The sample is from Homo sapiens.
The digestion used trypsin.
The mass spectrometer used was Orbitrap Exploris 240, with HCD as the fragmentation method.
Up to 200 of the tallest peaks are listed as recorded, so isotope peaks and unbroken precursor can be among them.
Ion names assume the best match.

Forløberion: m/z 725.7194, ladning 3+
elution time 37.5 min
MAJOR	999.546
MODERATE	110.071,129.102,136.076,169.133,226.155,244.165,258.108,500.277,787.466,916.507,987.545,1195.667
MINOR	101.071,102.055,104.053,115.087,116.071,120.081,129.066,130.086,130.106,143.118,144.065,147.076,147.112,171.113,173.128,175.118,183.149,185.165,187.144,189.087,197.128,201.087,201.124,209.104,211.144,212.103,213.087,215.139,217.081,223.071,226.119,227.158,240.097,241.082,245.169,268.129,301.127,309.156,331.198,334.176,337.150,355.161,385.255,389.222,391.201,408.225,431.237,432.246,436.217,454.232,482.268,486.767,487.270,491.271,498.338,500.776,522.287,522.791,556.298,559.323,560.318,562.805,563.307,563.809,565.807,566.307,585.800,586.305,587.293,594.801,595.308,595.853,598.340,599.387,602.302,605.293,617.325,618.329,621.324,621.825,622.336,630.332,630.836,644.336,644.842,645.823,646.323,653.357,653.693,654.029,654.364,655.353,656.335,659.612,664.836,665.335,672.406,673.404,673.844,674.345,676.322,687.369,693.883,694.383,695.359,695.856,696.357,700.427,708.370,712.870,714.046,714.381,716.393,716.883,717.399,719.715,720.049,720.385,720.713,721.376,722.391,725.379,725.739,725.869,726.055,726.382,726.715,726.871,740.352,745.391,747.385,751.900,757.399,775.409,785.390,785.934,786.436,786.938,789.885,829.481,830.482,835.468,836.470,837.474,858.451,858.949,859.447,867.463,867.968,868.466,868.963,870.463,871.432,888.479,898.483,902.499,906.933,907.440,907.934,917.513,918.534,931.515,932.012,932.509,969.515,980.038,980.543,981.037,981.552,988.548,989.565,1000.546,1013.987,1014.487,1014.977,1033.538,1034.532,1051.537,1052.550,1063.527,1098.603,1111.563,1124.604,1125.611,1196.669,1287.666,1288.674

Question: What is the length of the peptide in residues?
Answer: Residues: 20.

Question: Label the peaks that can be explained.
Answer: 147.11 y1 +K, 244.17 y2 +P, 331.20 y3 +S, 432.25 y4 +T, 617.33 y6 +GQ, 716.39 y7 +V, 829.48 y8 +L, 916.51 y9 +S, 987.55 y10 +A, 1124.60 y11 +H, 562.81 y11^2+, 1287.67 y12 +Y, 644.34 y12^2+, 785.93 y15^2+ +GLI, 867.46 y16^2+ +Y, 931.52 y17^2+ +K, 980.04 y18^2+ +P, 653.69 y18^3+, 217.08 b2 +DT, 605.29 b5 +PKY, 888.48 b8 +GLI, 1051.54 b9 +Y, 594.80 b10^2+ +H, 673.84 b12^2+ +AS, 129.10 y1-18, 130.09 y1-17, 226.16 y2-18, 858.45 y16-18^2+, 870.46 b8-18, 1033.54 b9-18, 585.80 b10-18^2+, 621.32 b11-18^2+, 664.84 b12-18^2+, 721.38 b13-18^2+, 189.09 a2, 719.72 prec-18^3+, 720.05 prec-17^3+, 334.18 int YGL, 559.32 int PKYGL, 672.41 int PKYGLI, 101.07 imm(Q), 110.07 imm(H), 136.08 imm(Y), 130.11 y1-18 M+1, 227.16 y2-18 M+1, 245.17 y2 M+1, 563.31 y11^2+ M+1, 563.81 y11^2+ M+2, 586.31 b10-18^2+ M+1, 595.31 b10^2+ M+1, 618.33 y6 M+1, 621.83 b11-18^2+ M+1, 644.84 y12^2+ M+1, 654.03 y18^3+ M+1, 654.36 y18^3+ M+2, 665.34 b12-18^2+ M+1, 673.40 int PKYGLI M+1, 674.35 b12^2+ M+1, 717.40 y7 M+1, 720.39 prec-17^3+ M+1, 720.71 prec-17^3+ M+2, 786.44 y15^2+ M+1, 786.94 y15^2+ M+2, 830.48 y8 M+1, 858.95 y16-18^2+ M+1, 859.45 y16-18^2+ M+2, 867.97 y16^2+ M+1, 868.47 y16^2+ M+2, 868.96 y16^2+ M+3, 917.51 y9 M+1, 932.01 y17^2+ M+1, 932.51 y17^2+ M+2, 980.54 y18^2+ M+1, 981.04 y18^2+ M+2, 988.55 y10 M+1, 1125.61 y11 M+1, 1288.67 y12 M+1

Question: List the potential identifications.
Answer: {"DTPKYGLIYHASLVGQTSPK": "99%"}